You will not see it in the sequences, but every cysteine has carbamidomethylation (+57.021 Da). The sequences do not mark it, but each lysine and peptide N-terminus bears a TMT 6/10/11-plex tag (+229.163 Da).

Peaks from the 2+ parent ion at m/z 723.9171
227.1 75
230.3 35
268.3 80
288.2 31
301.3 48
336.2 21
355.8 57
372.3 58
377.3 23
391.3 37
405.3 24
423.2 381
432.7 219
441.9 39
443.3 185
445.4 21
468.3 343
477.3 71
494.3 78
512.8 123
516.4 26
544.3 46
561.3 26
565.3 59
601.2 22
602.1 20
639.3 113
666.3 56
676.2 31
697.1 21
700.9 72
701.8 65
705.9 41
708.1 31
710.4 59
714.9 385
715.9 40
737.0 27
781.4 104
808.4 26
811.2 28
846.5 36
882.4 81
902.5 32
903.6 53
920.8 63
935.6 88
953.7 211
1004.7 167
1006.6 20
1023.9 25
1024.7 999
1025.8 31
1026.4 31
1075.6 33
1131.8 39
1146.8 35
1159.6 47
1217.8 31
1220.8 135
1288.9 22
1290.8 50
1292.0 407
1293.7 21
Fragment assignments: y2+ +AH at 227.1; y4+ +PV at 423.2; y5+ +A at 494.3; y6+ +A at 565.3; y7+ +T at 666.3; y9+ +AA at 808.4; y11+ +PV at 1004.7; y12+ +A at 1075.6; y13+ +A at 1146.8; b1+ +A at 301.3; b2+ +A at 372.3; b3+ +A at 443.3; b5+ +PV at 639.3; b6+ +A at 710.4; b7+ +A at 781.4; b8+ +T at 882.4; b9+ +A at 953.7; b10+ +A at 1024.7; b12+ +PV at 1220.8; b13+ +A at 1292.0; b9-H2O+ at 935.6; b10-H2O+ at 1006.6; precursor-H2O++ at 714.9; b10+ iso1 at 1025.8
Likeliest peptide: AAAPVAATAAPVAH
How sure: confident, 99%
Modifications: only the fixed ones
Molecular formula: C62[13C]4H108N17[15N]O18
Precursor error: +0.2 ppm
Intensity explained: 65%
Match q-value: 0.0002
Observed mass: 1445.820 Da
Order not fixed by the main ion series: P4-V5, P11-V12

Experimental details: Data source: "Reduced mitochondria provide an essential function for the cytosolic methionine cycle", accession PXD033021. In terms of species, the sample is from Paratrimastix pyriformis. Recorded for this sample: material: cells; tmt channels: differential centrifugation subcellular fractions (LOPIT). enzyme=trypsin. Spectra were acquired by CID fragmentation; the instrument was Orbitrap Fusion. MS2 resolution: low (0.5 m/z tolerance).